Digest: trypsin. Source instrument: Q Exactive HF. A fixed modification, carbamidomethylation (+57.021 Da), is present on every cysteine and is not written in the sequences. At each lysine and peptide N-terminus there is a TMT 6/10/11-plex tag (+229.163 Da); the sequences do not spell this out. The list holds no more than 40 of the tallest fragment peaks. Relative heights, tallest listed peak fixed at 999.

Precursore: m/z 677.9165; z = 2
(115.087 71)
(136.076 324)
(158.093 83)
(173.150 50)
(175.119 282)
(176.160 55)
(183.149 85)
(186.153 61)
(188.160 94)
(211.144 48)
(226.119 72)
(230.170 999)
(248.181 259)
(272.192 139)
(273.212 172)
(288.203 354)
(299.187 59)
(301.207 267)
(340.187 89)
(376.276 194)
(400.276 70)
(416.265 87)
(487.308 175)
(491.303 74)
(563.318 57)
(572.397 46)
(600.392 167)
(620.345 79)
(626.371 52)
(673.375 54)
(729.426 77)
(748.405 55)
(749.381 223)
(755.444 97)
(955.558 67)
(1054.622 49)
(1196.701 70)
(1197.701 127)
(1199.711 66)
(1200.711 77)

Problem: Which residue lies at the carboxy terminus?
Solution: R (arginine).

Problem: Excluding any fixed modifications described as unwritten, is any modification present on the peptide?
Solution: None.

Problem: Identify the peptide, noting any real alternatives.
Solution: AVSIPIELGAR
Confidence in the match: confident, 99%
Could also be: nothing close

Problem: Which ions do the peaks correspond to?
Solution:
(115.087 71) none
(136.076 324) none
(158.093 83) y1-NH3
(173.150 50) none
(175.119 282) y1
(176.160 55) none
(183.149 85) none
(186.153 61) none
(188.160 94) none
(211.144 48) none
(226.119 72) none
(230.170 999) cleaved tag
(248.181 259) none
(272.192 139) none
(273.212 172) a1
(288.203 354) none
(299.187 59) none
(301.207 267) b1
(340.187 89) PIE internal
(376.276 194) none
(400.276 70) b2
(416.265 87) y4
(487.308 175) b3
(491.303 74) none
(563.318 57) none
(572.397 46) a4
(600.392 167) b4
(620.345 79) none
(626.371 52) none
(673.375 54) none
(729.426 77) none
(748.405 55) none
(749.381 223) none
(755.444 97) y7
(955.558 67) y9
(1054.622 49) y10
(1196.701 70) none
(1197.701 127) none
(1199.711 66) none
(1200.711 77) none